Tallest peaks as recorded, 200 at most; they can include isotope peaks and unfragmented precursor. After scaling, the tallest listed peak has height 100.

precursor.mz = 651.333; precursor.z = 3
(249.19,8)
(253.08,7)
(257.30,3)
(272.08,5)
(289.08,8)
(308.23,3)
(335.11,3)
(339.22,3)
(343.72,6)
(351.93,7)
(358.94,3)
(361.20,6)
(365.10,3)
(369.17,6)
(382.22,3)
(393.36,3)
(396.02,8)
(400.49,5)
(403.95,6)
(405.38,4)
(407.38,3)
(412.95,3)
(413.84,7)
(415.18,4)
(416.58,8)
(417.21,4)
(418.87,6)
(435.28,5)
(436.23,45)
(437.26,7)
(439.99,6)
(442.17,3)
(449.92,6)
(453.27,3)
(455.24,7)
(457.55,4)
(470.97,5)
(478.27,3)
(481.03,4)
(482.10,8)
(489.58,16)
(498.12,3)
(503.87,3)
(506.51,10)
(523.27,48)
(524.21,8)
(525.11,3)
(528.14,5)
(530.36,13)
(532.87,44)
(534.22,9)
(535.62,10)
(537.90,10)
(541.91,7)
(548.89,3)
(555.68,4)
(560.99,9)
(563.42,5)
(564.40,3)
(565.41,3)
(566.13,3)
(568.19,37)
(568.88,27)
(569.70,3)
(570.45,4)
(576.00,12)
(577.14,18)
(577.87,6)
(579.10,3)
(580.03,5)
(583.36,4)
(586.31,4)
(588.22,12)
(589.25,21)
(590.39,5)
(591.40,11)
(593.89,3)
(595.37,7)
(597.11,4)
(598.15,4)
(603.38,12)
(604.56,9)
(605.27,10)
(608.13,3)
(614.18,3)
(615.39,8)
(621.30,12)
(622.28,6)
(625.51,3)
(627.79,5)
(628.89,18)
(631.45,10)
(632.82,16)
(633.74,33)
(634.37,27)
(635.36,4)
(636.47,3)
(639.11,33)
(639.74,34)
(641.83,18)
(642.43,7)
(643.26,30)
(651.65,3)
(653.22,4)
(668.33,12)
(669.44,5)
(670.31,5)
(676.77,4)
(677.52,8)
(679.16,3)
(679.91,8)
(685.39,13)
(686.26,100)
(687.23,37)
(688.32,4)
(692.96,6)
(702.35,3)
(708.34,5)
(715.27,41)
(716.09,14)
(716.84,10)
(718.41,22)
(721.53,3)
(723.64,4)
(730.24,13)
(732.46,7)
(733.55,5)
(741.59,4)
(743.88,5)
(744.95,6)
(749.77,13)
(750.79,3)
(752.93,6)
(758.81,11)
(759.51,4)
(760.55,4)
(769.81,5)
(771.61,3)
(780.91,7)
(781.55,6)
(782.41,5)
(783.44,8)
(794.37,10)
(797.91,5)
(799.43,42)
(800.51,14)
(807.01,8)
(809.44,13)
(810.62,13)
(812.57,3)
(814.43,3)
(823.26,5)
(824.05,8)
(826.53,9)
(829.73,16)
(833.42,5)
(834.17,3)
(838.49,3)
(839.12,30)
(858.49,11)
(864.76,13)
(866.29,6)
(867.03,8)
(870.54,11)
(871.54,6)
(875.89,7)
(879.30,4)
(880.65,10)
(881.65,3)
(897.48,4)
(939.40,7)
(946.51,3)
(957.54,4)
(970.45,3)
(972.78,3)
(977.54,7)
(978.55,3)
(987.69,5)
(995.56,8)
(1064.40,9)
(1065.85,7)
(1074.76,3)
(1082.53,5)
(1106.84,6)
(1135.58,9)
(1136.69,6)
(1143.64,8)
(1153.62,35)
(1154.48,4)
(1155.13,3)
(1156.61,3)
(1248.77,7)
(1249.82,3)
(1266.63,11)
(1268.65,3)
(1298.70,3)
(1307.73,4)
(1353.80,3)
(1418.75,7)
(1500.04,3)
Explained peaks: 249.19 a2, 289.08 y2, 435.28 b4, 436.23 y3, 437.26 y3 M+1, 523.27 y4, 524.21 y4 M+1, 532.87 b11-H2O²⁺, 568.19 b12-H2O²⁺, 621.30 b6-H2O, 622.28 b6-H2O M+1, 628.89 y11²⁺, 633.74 b13²⁺, 668.33 y5-H2O or a7, 686.26 y5, 687.23 y5 M+1, 715.27 b14²⁺, 758.81 b15²⁺, 799.43 y6, 800.51 y6 M+1, 809.44 b8, 870.54 y7, 871.54 y7 M+1, 880.65 b17-H2O²⁺, 957.54 y8, 995.56 b10, 1082.53 b11, 1135.58 b12-H2O, 1136.69 b12-H2O M+1, 1143.64 y10, 1153.62 b12, 1154.48 b12 M+1, 1266.63 b13
ID: YIGTFGGLSVSALYSFNR
Confidence in the match: 99%
Mods: none
Molecular formula: C91H134N22O26
Calculated monoisotopic mass: 1950.9840 Da
Backbone bonds with an ion: 10 of 17
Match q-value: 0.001
Precursor neutral mass: 1950.977 Da
Order not shown by the fragments: Y1-T4, F5-G7, S9-V10, N17-R18

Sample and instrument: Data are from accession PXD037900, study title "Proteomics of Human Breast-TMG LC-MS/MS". The study characterises the proteome of decellularized normal human breast tissue extracellular matrix and the tissue matrix gel hydrogel derived from it, to check that the hydrogel preserves native matrix proteins, especially collagens. Breast tissue from two mastectomy patients was decellularized, freeze-dried and analysed by LC-MS/MS. These runs cover the decellularized matrix samples. Conditions of this sample: organism: Homo sapiens; material: decellularized breast tissue extracellular matrix; method: nanoLC-MS/MS, LTQ-Orbitrap Elite. Cleaved with trypsin. The experiment used CID for fragmentation. Low-resolution MS/MS; allow 0.5 m/z on fragment masses.